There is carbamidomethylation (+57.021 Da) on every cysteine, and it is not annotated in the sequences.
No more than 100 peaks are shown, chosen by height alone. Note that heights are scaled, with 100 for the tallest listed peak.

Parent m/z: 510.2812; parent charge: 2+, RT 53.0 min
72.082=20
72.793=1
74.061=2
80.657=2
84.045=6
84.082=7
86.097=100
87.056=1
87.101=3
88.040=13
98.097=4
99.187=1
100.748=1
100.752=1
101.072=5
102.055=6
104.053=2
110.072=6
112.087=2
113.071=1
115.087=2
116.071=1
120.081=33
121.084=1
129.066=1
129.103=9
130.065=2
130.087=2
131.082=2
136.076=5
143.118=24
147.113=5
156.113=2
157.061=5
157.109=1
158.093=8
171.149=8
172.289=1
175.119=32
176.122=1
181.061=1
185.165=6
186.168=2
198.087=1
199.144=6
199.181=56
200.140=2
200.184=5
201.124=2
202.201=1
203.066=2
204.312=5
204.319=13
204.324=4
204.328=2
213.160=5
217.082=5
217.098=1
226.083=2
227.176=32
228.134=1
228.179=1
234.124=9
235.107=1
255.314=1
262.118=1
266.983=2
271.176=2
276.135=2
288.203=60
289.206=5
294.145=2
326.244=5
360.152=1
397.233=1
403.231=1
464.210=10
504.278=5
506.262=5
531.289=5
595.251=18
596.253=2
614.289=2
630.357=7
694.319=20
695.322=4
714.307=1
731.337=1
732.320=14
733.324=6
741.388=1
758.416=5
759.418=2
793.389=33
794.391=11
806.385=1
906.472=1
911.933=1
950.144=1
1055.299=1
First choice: LIVVMSSDR (99%)
Modified residues: none
Molecular formula: C43H78N12O14S
Calculated mass: 1018.5481 Da
Intensity explained: 55%
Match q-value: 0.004
Peak labels: 72.08 V immonium, 86.10 L/I immonium, 87.10 L/I immonium isotope, 88.04 D immonium, 104.05 M immonium, 112.09 R-NH3 immonium, 157.11 y1-H2O, 158.09 y1-NH3, 171.15 internal VV-CO, 175.12 y1, 176.12 y1 isotope, 185.17 internal IV-CO, 186.17 internal IV-CO isotope, 199.14 internal VV, 199.18 a2, 200.18 a2 isotope, 203.07 internal SD, 213.16 internal IV, 227.18 b2, 228.18 b2 isotope, 326.24 b3, 360.15 y3-NH3, 464.21 y4, 595.25 y5, 596.25 y5 isotope, 694.32 y6, 695.32 y6 isotope, 793.39 y7, 794.39 y7 isotope, 906.47 y8

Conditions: Enzyme: trypsin. Mass spectrometer: Q Exactive.